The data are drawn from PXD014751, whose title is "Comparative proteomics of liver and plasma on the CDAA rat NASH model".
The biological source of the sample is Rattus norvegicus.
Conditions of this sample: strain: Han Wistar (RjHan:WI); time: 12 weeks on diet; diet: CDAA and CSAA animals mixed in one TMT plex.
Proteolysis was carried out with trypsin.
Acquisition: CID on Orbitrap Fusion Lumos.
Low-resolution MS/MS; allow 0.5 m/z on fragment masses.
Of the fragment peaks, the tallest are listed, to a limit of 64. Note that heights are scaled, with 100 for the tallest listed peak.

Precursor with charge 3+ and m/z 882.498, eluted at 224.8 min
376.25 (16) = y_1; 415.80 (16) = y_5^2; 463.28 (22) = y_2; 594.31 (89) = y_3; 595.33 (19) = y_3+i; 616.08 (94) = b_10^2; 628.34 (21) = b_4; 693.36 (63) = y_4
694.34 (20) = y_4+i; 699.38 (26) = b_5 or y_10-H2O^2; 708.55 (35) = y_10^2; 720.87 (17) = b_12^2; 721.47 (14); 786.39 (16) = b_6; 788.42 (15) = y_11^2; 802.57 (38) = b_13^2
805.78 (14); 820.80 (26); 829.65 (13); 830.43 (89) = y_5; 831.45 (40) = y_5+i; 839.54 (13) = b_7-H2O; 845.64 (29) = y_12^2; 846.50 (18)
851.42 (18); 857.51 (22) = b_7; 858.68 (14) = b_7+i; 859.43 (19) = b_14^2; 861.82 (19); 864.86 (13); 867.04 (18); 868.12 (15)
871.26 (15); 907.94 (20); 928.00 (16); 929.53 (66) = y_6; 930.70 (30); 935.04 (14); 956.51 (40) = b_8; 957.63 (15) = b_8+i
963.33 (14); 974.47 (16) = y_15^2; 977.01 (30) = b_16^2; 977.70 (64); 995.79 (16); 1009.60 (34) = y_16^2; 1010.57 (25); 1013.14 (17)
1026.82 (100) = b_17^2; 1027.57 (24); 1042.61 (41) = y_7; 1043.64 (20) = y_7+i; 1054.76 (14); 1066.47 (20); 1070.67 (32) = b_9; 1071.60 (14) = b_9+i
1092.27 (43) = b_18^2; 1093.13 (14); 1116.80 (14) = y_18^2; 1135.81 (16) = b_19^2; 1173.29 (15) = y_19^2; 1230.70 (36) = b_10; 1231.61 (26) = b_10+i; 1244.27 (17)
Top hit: (tmt)-AITIASAVNC(cam)PLYIVHVMSK(tmt) - 99%
Elemental formula: C114[13C]8H203N27[15N]2O31S2
Theoretical neutral mass: 2644.4850 Da
Backbone bonds with an ion: 17 of 19
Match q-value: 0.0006
Protein: Dihydropyrimidinase (Dpys, Q63150)
Location: 233-252
Precursor neutral mass: 2644.472 Da
Stretches of unproven order: T3-I4, P11-L12